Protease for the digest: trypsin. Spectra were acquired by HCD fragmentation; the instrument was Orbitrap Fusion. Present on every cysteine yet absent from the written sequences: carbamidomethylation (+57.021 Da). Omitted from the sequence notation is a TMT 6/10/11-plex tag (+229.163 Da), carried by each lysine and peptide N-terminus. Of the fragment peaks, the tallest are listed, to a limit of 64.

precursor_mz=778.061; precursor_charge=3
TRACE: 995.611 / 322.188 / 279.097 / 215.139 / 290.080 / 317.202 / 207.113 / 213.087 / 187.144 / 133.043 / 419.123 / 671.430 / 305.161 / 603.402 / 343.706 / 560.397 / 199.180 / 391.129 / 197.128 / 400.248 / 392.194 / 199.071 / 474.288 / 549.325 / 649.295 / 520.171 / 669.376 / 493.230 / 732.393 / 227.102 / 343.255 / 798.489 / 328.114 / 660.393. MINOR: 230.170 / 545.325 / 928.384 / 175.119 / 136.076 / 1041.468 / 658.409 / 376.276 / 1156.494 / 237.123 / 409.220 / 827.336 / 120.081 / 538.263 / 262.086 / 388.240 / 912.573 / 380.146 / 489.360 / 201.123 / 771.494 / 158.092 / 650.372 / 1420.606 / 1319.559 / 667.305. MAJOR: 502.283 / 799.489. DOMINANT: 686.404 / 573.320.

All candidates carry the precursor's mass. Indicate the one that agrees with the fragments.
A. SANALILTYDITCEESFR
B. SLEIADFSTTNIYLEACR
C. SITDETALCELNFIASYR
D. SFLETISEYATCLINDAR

A; SANALILTYDITCEESFR.

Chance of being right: 0.99
Peak identities: immonium F 120.081 | immonium C(cam) 133.043 | immonium Y 136.076 | y(1)-NH3 158.092 | y(1) 175.119 | LT-CO internal 187.144 | LT-H2O internal 197.128 | LT internal 215.139 | intact tag 230.170 | TC internal 262.086 | YD internal 279.097 | CE internal 290.080 | y(2)-NH3 305.161 | b(1) 317.202 | y(2) 322.188 | TYD internal 380.146 | b(2) 388.240 | TCE internal 391.129 | y(3)-NH3 392.194 | y(3) 409.220 | CEE internal 419.123 | a(3) 474.288 | LTYD internal 493.230 | b(3) 502.283 | TCEE internal 520.171 | y(4) 538.263 | a(4) 545.325 | b(4) 573.320 | y(5)-H2O 649.295 | a(5) 658.409 | y(5) 667.305 | b(5)-NH3 669.376 | b(5) 686.404 | a(6) 771.494 | b(6) 799.489 | y(6) 827.336 | b(7) 912.573 | y(7) 928.384 | b(8)-H2O 995.611 | y(8) 1041.468 | y(9) 1156.494 | y(10) 1319.559 | y(11) 1420.606